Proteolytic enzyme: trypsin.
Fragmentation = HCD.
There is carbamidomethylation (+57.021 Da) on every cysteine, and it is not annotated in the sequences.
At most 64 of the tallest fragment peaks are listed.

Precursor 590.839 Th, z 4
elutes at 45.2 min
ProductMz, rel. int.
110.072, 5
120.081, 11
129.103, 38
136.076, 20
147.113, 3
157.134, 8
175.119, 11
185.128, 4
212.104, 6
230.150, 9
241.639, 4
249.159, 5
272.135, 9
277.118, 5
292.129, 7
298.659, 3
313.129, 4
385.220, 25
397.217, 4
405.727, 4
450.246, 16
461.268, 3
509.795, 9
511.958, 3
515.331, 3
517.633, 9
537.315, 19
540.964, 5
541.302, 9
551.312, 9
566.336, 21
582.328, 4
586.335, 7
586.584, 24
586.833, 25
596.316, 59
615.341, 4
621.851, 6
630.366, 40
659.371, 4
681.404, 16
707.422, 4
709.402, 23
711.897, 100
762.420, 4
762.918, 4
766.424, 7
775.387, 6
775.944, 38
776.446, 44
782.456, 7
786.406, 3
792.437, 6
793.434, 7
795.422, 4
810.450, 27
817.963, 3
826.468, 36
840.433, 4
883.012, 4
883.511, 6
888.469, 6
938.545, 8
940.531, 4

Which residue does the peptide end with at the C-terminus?
Arginine, i.e. R.

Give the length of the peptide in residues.
19 residues long.

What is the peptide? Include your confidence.
RDIPNLTKYQIILARDQFR
How sure: high, 99%

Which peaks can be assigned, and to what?
120.08 F immonium, 136.08 Y immonium, 157.13 LA-28 internal, 175.12 y1, 185.13 LA internal, 212.10 PN internal, 230.15 TK internal, 241.64 b4^2+, 272.14 b2, 292.13 YQ internal, 298.66 b5^2+, 385.22 b3, 397.22 b7-17^2+, 405.73 b7^2+, 450.25 y3, 509.80 y8^2+, 517.63 y12^3+, 551.31 b9^2+, 566.34 y9^2+, 586.34 prec-18^4+, 586.58 prec-17^4+, 586.83 prec-17^4+ 13C, 596.32 b5, 615.34 b10^2+, 621.85 y10-17^2+, 630.37 y10^2+, 659.37 y16^3+, 681.40 a6, 709.40 b6, 711.90 y11^2+, 775.39 y6-17, 775.94 y12^2+, 776.45 b13-17^2+, 782.46 a7, 792.44 b7-18, 810.45 b7, 817.96 y13-17^2+, 826.47 y13^2+, 883.01 y14^2+, 883.51 y14^2+ 13C, 888.47 y7-17, 938.55 b8

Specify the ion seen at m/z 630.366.
mz=630.366; ion=y10^2+; description=the last 10 residues (QIILARDQFR), charge 2+

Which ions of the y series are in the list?
y1, y3, y8, y9, y10, y11, y12, y13, y14 and y16.

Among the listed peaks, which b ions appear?
b2, b3, b4, b5, b6, b7, b8, b9 and b10.

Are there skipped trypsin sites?
It contains 3, located after R1, K8 and R15.